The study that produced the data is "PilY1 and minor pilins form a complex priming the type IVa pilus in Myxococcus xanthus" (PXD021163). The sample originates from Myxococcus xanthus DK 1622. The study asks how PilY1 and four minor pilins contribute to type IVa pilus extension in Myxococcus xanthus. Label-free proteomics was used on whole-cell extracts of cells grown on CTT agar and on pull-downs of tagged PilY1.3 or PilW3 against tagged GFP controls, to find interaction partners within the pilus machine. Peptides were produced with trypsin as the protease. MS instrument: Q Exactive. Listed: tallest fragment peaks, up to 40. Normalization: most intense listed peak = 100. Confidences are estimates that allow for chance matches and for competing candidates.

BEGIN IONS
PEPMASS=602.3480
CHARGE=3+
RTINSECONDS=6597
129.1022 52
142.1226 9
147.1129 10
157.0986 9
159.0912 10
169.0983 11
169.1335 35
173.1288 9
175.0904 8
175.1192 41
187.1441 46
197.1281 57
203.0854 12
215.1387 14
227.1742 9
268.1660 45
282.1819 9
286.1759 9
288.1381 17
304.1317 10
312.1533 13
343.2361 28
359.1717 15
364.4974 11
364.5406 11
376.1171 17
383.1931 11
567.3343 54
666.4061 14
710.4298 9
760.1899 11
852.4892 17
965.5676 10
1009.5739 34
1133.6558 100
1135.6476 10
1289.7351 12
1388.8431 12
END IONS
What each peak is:
  175.1192 y(1)
  666.4061 y(5)
  852.4892 y(6)
  965.5676 y(7)
  1133.6558 y(9)
  567.3343 y(9)^2
  1289.7351 y(11)
  215.1387 b(2)
  286.1759 b(3)
  197.1281 b(2)-18
  268.1660 b(3)-18
  187.1441 a(2)
  129.1022 internal-VG-28
  157.0986 internal-VG
  169.0983 internal-PA
  175.0904 internal-AM-28
  203.0854 internal-AM
  227.1742 internal-LL
  282.1819 internal-PAL
  288.1381 internal-MVG
  304.1317 internal-TAM
  159.0912 Imm-W
Call: ITAMVGVPALWQLLHR - almost certain
Mods: none | From protein: Long-chain-fatty-acid CoA ligase (MXAN_1528, Q1DC43) | Measured neutral mass: 1804.022 Da | Order not fixed by the main ion series: I1-T2, M4-V5, G6-V7, P8-A9, Q12-H15